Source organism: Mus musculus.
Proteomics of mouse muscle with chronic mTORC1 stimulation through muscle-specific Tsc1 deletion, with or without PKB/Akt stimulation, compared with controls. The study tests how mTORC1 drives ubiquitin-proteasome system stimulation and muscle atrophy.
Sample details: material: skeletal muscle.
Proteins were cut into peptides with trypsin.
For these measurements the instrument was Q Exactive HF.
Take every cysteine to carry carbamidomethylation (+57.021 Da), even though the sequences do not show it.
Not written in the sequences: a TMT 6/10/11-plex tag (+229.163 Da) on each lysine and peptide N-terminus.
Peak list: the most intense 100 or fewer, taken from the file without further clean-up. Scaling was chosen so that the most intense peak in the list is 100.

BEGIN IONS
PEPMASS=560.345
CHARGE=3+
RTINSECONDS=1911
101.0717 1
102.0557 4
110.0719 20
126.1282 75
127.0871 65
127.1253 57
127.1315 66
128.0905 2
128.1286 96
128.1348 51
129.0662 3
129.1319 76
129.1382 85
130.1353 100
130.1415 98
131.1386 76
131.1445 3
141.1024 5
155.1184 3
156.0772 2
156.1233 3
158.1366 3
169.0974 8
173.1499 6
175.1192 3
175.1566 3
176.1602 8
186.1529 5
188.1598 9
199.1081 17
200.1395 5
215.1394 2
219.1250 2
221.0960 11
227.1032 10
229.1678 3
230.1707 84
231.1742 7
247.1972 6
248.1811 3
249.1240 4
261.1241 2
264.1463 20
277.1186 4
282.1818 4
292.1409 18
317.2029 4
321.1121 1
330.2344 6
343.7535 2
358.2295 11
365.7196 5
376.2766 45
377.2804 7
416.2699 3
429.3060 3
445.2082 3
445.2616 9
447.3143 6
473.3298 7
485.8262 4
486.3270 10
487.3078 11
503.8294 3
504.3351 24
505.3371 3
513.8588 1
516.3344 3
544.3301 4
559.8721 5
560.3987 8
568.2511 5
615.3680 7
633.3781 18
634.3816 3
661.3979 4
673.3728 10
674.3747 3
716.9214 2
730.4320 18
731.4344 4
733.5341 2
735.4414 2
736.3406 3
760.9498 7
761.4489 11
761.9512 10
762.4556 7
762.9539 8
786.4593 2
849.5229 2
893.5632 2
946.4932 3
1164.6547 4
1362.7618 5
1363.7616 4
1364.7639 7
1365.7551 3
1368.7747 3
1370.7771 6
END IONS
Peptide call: QSVELCKK, secure, 99%
Modifications: only the fixed ones
Matched intensity: 67%
Backbone bonds with an ion: 7 of 7
Neutral mass: 1678.013 Da
Order taken from the database: none
Annotation: 101.0717 imm(Q), 102.0557 imm(E), 126.1282 tag reporter, 127.1253 tag reporter, 127.1315 tag reporter, 128.1286 tag reporter, 128.1348 tag reporter, 129.1319 tag reporter, 129.1382 tag reporter, 130.1353 tag reporter, 130.1415 tag reporter, 131.1386 tag reporter, 131.1445 tag reporter, 230.1707 cleaved tag, 231.1742 cleaved tag isotope, 330.2344 a1, 358.2295 b1, 376.2766 y1, 377.2804 y1 isotope, 445.2616 b2, 503.8294 y4²⁺, 516.3344 a3, 544.3301 b3, 661.3979 y7²⁺, 673.3728 b4, 674.3747 b4 isotope, 733.5341 y2, 786.4593 b5, 893.5632 y3, 946.4932 b6